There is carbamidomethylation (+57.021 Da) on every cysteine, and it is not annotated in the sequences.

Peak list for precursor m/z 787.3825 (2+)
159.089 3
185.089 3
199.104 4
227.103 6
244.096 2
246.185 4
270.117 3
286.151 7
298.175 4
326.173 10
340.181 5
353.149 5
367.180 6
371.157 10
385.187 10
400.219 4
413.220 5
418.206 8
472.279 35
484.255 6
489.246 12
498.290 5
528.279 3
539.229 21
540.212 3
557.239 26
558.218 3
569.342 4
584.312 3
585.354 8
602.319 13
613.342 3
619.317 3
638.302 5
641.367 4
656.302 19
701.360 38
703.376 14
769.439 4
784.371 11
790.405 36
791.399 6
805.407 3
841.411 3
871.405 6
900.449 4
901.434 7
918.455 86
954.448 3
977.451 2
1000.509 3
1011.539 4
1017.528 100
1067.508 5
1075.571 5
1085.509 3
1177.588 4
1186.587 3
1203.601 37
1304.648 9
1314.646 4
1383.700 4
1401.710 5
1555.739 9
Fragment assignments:
159.089: Imm-W
286.151: y2-H2O+
353.149: b4-H2O+
371.157: b4+
385.187: PTW internal
400.219: TIAN internal
418.206: y3+
484.255: PTWV internal
489.246: y4+
539.229: b5-H2O+
557.239: b5+
584.312: y5-H2O+
602.319: y5+
638.302: b6-H2O+
656.302: b6+
701.360: y12++
703.376: y6+
784.371: b7+
790.405: y7+
871.405: b8+
900.449: y8-H2O+
901.434: y8-NH3+
918.455: y8+
954.448: b9-H2O+
1000.509: y9-NH3+
1017.528: y9+
1067.508: b10-H2O+
1085.509: b10+
1186.587: y10-NH3+
1203.601: y10+
1304.648: y11+
1383.700: y12-H2O+
1401.710: y12+
Proposed peptide: GDPTWVQSTIANER
Assignment confidence: 99%
Close rivals: n/a
Modifications: none; Formula: C67H104N20O24; Calculated mass: 1572.7532 Da; Precursor mass error: -1.8 ppm; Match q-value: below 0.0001; Precursor neutral mass: 1572.750 Da; Order not fixed by the main ion series: G1-D2, N12-R14

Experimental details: Proteins were subjected to digestion with trypsin.